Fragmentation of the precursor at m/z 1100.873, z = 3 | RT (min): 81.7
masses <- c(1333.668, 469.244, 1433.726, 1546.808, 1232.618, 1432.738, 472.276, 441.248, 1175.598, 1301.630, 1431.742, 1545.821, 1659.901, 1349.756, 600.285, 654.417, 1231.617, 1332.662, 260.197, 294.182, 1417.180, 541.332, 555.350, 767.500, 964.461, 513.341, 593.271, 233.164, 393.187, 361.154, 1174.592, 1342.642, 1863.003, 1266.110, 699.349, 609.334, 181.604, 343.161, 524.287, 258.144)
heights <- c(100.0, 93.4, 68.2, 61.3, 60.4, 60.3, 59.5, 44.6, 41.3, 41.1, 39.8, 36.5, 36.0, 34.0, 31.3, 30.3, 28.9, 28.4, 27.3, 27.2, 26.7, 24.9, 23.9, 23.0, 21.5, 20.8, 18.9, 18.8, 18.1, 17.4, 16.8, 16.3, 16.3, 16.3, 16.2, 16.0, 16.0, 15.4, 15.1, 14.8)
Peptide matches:
#1 (pyro)-QPIFMVAATLRPETMYGQTNC(cam)WLHPDIK: 90%
Formula: C149H226N38O41S3; Theoretical neutral mass: 3299.5930 Da; Explained intensity: 29%; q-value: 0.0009; Residues the ladder does not order: Q1-F4, A8-L23, P25-D26, I27-K28
Peaks accounted for: 260.197 [y2] | 294.182 [a3] | 441.248 [a4] | 469.244 [b4] | 472.276 [y4] | 600.285 [b5] | 609.334 [y5] | 699.349 [b6] | 1266.110 [y21^2] | 1301.630 [y22^2] | 1342.642 [y23-NH3^2]

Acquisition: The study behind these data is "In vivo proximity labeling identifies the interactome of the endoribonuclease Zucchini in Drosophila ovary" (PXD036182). The specimen is from Drosophila melanogaster. Sample details: material: ovary; genotype: transgenic Zucchini-TurboID; treatment: bait: Zucchini-TurboID; extract: streptavidin-enriched biotinylated peptides. The peptides result from digestion with trypsin. Instrument: Orbitrap Eclipse; fragmentation: HCD.